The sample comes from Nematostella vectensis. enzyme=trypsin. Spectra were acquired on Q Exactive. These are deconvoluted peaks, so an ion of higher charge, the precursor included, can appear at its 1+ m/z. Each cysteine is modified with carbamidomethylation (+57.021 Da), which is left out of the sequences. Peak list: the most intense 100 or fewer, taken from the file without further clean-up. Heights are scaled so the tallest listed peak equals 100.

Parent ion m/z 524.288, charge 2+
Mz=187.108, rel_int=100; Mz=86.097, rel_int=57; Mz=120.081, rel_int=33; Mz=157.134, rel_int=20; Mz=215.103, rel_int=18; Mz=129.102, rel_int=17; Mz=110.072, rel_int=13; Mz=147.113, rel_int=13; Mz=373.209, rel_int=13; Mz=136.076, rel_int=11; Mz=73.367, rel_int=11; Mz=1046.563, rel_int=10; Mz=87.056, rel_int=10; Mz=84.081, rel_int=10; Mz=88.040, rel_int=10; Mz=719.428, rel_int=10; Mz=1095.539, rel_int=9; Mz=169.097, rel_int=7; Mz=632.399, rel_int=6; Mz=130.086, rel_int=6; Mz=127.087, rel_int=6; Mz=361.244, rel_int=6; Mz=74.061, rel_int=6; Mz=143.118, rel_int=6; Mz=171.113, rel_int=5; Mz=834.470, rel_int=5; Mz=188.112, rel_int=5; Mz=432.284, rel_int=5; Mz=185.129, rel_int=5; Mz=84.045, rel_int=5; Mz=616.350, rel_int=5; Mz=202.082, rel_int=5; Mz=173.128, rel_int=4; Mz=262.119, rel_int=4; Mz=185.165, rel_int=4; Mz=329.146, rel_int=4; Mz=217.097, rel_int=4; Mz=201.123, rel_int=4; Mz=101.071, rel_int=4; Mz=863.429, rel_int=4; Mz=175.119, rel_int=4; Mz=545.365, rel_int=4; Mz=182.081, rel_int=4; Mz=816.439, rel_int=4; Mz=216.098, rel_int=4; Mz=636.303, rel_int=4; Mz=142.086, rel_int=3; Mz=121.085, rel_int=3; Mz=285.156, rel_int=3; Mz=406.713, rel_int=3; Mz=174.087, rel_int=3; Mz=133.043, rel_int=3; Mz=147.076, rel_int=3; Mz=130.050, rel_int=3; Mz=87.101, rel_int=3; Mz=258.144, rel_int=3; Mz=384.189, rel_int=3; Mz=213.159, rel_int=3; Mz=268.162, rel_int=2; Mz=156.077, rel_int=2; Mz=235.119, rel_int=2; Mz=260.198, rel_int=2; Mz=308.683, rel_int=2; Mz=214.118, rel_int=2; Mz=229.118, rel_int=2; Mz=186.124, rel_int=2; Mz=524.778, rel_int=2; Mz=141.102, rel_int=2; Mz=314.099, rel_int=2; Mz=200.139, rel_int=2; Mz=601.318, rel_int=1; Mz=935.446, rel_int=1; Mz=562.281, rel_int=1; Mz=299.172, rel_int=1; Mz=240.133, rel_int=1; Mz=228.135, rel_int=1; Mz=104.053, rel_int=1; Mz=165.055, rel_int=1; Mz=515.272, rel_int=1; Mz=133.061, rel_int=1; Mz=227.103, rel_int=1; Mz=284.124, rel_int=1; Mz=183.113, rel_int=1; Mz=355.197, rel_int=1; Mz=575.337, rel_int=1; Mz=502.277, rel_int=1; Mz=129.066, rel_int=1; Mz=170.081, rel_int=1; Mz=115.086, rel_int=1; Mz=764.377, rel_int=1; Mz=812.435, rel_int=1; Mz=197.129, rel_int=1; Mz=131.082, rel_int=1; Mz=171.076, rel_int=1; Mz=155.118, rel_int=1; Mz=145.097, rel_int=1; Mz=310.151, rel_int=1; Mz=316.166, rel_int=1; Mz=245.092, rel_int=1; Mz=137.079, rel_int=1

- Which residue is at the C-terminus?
  K, that is, lysine.

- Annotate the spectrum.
  187.108,a2
86.097,Imm-L/I
157.134,internal IA-CO
215.103,b2
129.102,y1-H2O
147.113,y1
373.209,internal SIAT
87.056,Imm-N
84.081,Imm-K-NH3
88.040,a1
719.428,y7
632.399,y6
130.086,y1-NH3
361.244,y3
74.061,Imm-T
188.112,a2 isotope
432.284,y4
185.129,internal IA
202.082,internal NS
173.128,internal SI-CO
329.146,b3
201.123,internal SI
545.365,y5
816.439,y8-NH3
174.087,internal NS-CO
87.101,Imm-L/I isotope
260.198,y2
214.118,internal VN
186.124,internal VN-CO
183.113,internal SI-H2O

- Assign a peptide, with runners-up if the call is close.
  DVNSSIATIK (very strong, 99%)

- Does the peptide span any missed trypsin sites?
  No missed sites.

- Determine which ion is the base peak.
  The annotation at m/z 187.108 is a2, which stands for the first 2 residues (DV), charge 1+, minus CO.

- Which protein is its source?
  Tubulin alpha chain (NEMVEDRAFT_v1g228829, A7RVD9), residues 312 to 321.

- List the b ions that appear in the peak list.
  b2 and b3.